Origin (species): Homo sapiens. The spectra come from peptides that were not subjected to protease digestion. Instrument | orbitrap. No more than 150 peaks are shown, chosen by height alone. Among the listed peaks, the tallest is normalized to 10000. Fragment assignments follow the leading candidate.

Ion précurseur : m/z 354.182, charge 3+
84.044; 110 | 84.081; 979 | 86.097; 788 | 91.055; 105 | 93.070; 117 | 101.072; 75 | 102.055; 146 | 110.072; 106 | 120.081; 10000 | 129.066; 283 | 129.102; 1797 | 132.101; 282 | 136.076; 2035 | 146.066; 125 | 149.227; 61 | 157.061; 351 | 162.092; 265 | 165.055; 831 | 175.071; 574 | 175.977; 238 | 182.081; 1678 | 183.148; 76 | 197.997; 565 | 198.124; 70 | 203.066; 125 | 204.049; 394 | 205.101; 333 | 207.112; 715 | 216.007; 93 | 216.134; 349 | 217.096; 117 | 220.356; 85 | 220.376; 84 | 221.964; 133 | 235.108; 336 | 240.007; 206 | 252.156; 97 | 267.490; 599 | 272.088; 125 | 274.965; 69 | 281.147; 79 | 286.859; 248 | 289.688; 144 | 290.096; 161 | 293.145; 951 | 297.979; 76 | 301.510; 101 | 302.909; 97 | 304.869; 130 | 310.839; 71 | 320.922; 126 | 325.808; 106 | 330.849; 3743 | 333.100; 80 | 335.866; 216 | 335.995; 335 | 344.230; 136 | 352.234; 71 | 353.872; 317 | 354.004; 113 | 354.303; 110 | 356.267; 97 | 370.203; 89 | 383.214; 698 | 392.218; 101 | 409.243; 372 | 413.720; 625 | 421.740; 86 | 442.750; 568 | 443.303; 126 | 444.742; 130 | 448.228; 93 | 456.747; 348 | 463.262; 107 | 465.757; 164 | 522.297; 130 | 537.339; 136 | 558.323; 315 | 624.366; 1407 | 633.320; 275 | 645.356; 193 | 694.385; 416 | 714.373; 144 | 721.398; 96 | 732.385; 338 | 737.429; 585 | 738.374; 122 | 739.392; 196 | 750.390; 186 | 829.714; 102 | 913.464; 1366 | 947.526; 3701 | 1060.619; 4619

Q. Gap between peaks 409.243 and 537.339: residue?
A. The gap equals 128.096 and corresponds to lysine (K), which has a residue mass of 128.095.

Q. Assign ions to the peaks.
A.
immonium K-NH3 84.081
immonium F 120.081
immonium Y 136.076
y1 182.081
a2 207.112
b2-H2O 217.096
b2 235.108
SSD-H2O internal 272.088
y2 281.147
SSD internal 290.096
SKK internal 344.230
KKV internal 356.267
y6²⁺ 370.203
y3-NH3 392.218
y3 409.243
y7²⁺ 413.720
y8-H2O²⁺ 448.228
y4 537.339
y5 624.366
y6-H2O 721.398
y6 739.392
y8 913.464

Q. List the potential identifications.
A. FSSDSKKVY (0.99)

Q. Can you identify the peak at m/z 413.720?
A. The peak at m/z 413.720 is y7²⁺: the last 7 residues (SDSKKVY), charge 2+.

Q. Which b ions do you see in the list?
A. b2.